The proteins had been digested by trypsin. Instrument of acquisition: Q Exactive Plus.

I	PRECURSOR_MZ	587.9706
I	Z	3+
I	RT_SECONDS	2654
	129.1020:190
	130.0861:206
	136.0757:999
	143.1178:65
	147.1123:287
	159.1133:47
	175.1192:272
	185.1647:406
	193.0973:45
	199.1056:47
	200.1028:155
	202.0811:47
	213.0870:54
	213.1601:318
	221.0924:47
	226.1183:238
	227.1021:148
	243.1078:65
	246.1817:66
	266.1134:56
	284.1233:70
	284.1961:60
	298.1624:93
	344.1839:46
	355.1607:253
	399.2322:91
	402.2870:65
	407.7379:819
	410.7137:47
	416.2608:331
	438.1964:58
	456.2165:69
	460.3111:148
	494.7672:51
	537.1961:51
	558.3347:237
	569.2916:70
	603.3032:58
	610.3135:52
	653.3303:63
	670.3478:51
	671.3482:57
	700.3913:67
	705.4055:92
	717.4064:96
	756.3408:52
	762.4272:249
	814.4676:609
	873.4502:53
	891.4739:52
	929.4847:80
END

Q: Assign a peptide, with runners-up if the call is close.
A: VLAQNSGYDPQETLVK (prob. 99%)

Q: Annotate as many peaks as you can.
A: Y immonium = 136.0757; y7(2+) = 407.7379; y7 = 814.4676; a2 = 185.1647; b2 = 213.1601; y1 = 147.1123; internal PQE = 355.1607; internal PQ = 226.1183; y1-NH3 = 130.0861; y1-H2O = 129.1020; internal AQ = 200.1028; y4 = 460.3111; y6 = 717.4064; y8 = 929.4847; internal PQETL = 569.2916; y6-NH3 = 700.3913; y2 = 246.1817; internal QN = 243.1078; b7-NH3 = 653.3303; b3 = 284.1961; internal DP = 213.0870; b7 = 670.3478; internal NS = 202.0811; internal GY = 221.0924; internal GY-CO = 193.0973

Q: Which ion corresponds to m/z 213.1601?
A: The signal at m/z 213.1601 corresponds to b2, namely the first 2 residues (VL), charge 1+.

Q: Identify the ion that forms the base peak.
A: The annotation at m/z 136.0757 is Y immonium, which stands for the immonium ion of tyrosine.

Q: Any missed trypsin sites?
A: None.

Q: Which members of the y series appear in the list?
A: y1, y2, y4, y6, y7 and y8.